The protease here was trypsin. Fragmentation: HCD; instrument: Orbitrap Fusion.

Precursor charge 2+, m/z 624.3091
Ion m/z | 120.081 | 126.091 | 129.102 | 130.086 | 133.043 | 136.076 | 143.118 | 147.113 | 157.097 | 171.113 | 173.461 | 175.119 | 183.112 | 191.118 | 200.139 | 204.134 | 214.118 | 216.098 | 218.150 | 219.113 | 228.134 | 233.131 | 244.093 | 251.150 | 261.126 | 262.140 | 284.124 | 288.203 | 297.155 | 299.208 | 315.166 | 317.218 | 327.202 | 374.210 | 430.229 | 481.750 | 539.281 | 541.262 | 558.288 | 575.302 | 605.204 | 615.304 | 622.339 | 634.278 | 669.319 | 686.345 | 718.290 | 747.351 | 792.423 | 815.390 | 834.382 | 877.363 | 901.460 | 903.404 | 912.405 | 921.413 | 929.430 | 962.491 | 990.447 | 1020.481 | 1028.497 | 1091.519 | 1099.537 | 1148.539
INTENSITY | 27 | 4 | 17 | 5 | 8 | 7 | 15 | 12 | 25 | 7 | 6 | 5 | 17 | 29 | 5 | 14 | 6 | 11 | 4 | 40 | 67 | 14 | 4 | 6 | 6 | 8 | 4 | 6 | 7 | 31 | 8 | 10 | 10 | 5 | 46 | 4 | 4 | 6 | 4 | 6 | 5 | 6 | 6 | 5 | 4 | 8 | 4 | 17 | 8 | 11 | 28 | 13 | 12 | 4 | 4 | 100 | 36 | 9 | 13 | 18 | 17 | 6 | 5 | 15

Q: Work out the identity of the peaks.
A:
ion	m/z
a2	129.102
y1-NH3	130.086
internal-AV-CO	143.118
y1	147.113
b2	157.097
internal-AV	171.113
a3	200.139
y2	204.134
b3	228.134
y3-H2O	299.208
internal-GAVS	315.166
y3	317.218
b4	327.202
b7	558.288
y5	575.302
precursor-H2O^2+	615.304
y7	747.351
y8	834.382
y9-H2O	903.404
y9	921.413
y10	1020.481
y11	1091.519
y12	1148.539

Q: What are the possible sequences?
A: VGAVSSGDEEIGK
Confidence: 99%
Other possibilities: none close

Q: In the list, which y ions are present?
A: y1, y2, y3, y5, y7, y8, y9, y10, y11 and y12.

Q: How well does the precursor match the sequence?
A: We calculate m/z 624.3093, so the error is -0.4 ppm.